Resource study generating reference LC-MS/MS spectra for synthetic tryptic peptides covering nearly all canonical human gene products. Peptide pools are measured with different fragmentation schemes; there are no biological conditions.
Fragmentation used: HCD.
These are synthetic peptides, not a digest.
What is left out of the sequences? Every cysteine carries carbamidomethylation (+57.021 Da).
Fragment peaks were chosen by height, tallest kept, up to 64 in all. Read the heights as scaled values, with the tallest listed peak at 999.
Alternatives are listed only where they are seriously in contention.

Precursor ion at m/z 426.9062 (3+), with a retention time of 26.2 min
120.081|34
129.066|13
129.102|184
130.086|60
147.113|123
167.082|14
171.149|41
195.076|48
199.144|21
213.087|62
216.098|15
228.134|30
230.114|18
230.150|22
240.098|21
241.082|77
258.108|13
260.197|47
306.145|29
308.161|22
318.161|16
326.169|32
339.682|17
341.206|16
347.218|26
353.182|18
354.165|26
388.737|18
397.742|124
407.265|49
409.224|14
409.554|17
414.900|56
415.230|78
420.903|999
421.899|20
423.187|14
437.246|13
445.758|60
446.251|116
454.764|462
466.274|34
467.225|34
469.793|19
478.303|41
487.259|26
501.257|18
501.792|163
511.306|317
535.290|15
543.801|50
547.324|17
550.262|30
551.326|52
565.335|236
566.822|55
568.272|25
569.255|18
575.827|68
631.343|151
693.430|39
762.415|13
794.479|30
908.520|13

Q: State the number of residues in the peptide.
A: Residues: 11.

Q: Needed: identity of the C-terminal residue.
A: Residue: lysine (K).

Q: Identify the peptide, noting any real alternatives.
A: QEINTKSAFLK
Confidence: 0.99

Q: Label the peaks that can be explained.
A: 120.081 [F immonium], 129.102 [y1-H2O], 130.086 [y1-NH3], 147.113 [y1], 216.098 [int NT], 228.134 [int IN], 230.114 [a2], 230.150 [int TK], 240.098 [b2-H2O], 241.082 [b2-NH3], 258.108 [b2], 260.197 [y2], 306.145 [int SAF], 341.206 [y9+++], 347.218 [y6++], 353.182 [b3-H2O], 354.165 [b3-NH3], 388.737 [y7-H2O++], 397.742 [y7++], 407.265 [y3], 420.903 [prec-H2O+++], 445.758 [y8-H2O++], 446.251 [y8-NH3++], 454.764 [y8++], 467.225 [b4-H2O], 478.303 [y4], 501.257 [b9-H2O++], 511.306 [y9++], 547.324 [y5-H2O], 565.335 [y5], 566.822 [y10-H2O++], 568.272 [b5-H2O], 569.255 [b5-NH3], 575.827 [y10++], 693.430 [y6], 794.479 [y7], 908.520 [y8]